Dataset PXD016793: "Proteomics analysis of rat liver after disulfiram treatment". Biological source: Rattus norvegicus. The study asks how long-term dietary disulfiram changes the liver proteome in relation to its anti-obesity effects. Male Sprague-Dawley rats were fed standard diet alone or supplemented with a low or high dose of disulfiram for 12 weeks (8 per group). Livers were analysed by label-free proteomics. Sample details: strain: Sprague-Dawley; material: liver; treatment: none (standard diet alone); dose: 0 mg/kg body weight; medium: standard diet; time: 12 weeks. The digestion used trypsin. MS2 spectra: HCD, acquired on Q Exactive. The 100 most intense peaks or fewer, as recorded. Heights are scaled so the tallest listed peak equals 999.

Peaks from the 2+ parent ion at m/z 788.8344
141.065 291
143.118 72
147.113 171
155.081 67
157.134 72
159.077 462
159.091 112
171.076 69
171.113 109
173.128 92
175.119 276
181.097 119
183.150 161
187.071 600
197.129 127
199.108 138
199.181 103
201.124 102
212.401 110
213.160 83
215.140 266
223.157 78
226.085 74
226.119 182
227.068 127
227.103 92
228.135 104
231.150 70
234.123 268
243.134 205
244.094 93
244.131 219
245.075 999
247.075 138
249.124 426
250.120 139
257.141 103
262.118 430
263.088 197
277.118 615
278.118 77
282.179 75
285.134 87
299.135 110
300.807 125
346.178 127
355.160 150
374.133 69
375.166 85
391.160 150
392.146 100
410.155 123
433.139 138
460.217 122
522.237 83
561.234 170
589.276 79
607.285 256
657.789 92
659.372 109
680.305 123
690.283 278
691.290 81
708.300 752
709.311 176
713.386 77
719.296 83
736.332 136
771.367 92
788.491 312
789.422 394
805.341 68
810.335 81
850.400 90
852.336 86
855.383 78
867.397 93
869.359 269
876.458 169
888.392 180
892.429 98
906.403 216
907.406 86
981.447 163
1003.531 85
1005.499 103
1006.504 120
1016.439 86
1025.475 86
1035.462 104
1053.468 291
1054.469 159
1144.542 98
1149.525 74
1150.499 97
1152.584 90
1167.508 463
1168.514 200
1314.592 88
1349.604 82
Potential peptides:
1. GEMDKFPTFNFED [0.99]
Calculated monoisotopic mass: 1575.6552 Da
Precursor error: -0.6 ppm
Backbone bonds with an ion: 9 of 12
Species: Rattus norvegicus
Cleavage: one end was not made by the enzyme
Order not shown by the fragments: G1-E2, M3-D4, E12-D13
Assigned peaks:
245.075 y2-H2O
708.300 b6
187.071 b2
1167.508 b10
159.077 a2
1053.468 b9
690.283 b6-H2O
869.359 y7
607.285 internal-PTFNF
906.403 b8
1168.514 b10 isotope
263.088 y2
888.392 b8-H2O
561.234 b5
1054.469 b9 isotope
391.160 internal-NFE
433.139 b4
736.332 internal-PTFNFE
346.178 internal-FPT
410.155 y3
680.305 a6
460.217 internal-PTFN
1035.462 b9-H2O
392.146 y3-H2O
1144.542 y9
1150.499 b10-NH3
657.789 b11^2
1314.592 b11
852.336 y7-NH3
907.406 b8 isotope
1025.475 a9
1016.439 y8
375.166 internal-MDK
522.237 internal-MDKF
691.290 b6-H2O isotope
1149.525 b10-H2O
805.341 b7